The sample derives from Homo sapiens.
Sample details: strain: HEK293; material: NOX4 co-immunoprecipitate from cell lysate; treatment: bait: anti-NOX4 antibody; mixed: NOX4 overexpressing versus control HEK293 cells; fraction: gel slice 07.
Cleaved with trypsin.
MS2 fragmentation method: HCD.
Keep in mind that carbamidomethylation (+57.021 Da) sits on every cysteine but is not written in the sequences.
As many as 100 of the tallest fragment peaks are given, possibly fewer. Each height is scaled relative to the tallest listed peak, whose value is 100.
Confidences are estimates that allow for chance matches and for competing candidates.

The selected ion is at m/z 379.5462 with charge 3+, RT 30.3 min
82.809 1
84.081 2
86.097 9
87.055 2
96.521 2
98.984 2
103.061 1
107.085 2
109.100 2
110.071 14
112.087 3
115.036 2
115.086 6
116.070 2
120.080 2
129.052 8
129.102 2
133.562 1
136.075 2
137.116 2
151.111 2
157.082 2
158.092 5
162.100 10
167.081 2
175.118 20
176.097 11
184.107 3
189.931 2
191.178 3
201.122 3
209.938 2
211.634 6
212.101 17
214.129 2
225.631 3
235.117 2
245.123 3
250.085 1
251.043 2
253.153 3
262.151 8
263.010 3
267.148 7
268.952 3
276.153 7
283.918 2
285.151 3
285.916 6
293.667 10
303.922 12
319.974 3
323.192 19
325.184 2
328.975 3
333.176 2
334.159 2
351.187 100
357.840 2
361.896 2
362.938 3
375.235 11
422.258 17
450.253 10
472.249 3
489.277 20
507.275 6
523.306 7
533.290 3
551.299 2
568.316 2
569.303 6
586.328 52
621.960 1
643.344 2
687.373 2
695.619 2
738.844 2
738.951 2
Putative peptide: RGHVTPNLSR
Conf.: confident
Modifications: none; Calculated mass: 1135.6210 Da; Species: Homo sapiens; Neutral mass: 1135.617 Da; Residues the ladder does not order: R1-G2
Fragment matches: 175.118 [y1+ +R] | 262.151 [y2+ +S] | 375.235 [y3+ +L] | 489.277 [y4+ +N] | 586.328 [y5+ +P] | 293.667 [y5++] | 687.373 [y6+ +T] | 214.129 [b2+ +RG] | 351.187 [b3+ +H] | 176.097 [b3++] | 450.253 [b4+ +V] | 225.631 [b4++] | 551.299 [b5+ +T] | 276.153 [b5++] | 158.092 [y1-NH3+] | 245.123 [y2-NH3+] | 472.249 [y4-NH3+] | 568.316 [y5-H2O+] | 569.303 [y5-NH3+] | 285.151 [y5-NH3++] | 333.176 [b3-H2O+] | 334.159 [b3-NH3+] | 533.290 [b5-H2O+] | 267.148 [b5-H2O++] | 323.192 [a3+] | 422.258 [a4+] | 523.306 [a5+] | 184.107 [PN-CO internal] | 201.122 [VT internal] | 212.101 [PN internal] | 325.184 [PNL internal] | 86.097 [imm(L/I)] | 87.055 [imm(N)] | 110.071 [imm(H)] | 112.087 [imm(R-NH3)]